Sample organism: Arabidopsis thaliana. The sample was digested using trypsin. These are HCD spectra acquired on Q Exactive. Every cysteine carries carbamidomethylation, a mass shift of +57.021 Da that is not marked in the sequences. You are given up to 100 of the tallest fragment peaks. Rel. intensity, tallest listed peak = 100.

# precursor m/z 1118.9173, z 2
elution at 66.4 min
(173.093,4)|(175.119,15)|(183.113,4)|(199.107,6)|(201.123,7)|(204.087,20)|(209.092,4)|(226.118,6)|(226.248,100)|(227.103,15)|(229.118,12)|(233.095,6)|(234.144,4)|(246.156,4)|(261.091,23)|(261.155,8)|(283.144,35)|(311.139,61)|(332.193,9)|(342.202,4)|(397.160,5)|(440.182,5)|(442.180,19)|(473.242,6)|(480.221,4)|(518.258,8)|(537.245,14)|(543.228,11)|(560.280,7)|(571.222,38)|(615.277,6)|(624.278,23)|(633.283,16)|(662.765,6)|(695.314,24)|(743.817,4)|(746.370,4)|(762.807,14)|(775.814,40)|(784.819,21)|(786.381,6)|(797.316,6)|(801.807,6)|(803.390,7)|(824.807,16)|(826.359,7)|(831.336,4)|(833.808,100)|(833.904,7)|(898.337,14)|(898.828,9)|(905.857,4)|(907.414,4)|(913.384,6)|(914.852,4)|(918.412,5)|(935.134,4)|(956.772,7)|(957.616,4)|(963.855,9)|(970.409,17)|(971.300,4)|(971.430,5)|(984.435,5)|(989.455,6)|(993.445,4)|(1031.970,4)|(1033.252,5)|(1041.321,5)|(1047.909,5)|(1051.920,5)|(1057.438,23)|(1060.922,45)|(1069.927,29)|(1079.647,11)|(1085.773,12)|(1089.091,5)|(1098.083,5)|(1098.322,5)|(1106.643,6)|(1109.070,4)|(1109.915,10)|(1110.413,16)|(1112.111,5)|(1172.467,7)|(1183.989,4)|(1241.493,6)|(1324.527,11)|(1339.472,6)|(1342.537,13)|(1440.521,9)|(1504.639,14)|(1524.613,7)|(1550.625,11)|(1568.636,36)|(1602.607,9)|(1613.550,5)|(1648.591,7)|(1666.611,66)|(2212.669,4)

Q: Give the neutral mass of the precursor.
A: That works out to 2235.820 Da: (m/z − 1.00728) × 2.

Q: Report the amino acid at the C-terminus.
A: R, arginine.

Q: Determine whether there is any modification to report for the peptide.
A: Yes, phosphorylation on S8 and oxidation on M18.

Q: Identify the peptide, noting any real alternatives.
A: FYMEPETS[Phospho]DSGSMASGSM[Oxidation]AR (confident)

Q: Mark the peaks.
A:
- y1+, 175.119
- internal EP-CO, 199.107
- internal EP-H2O, 209.092
- internal EP, 227.103
- internal ME-CO, 233.095
- y2+, 246.156
- internal ME, 261.091
- a2+, 283.144
- b2+, 311.139
- b3+, 442.180
- y4+, 480.221
- y5+, 537.245
- a4+, 543.228
- y6-CH4SO+, 560.280
- b4+, 571.222
- y6+, 624.278
- y7+, 695.314
- y16-H3PO4++, 784.819
- b6+, 797.316
- y16-CH4SO++, 801.807
- y16-H2O++, 824.807
- y8+, 826.359
- y16++, 833.808
- y17++, 898.337
- y9+, 913.384
- y18++, 963.855
- y10+, 970.409
- y11-CH4SO+, 993.445
- y11+, 1057.438
- p-H3PO4++, 1069.927
- p-H2O++, 1109.915
- p-H2O++ isotope, 1110.413
- y12+, 1172.467
- y13-H3PO4+, 1241.493
- y13+, 1339.472
- y14-H3PO4+, 1342.537
- y14+, 1440.521
- y16-H3PO4+, 1568.636
- b15-H3PO4+, 1602.607
- b14+, 1613.550
- y16-H2O+, 1648.591
- y16+, 1666.611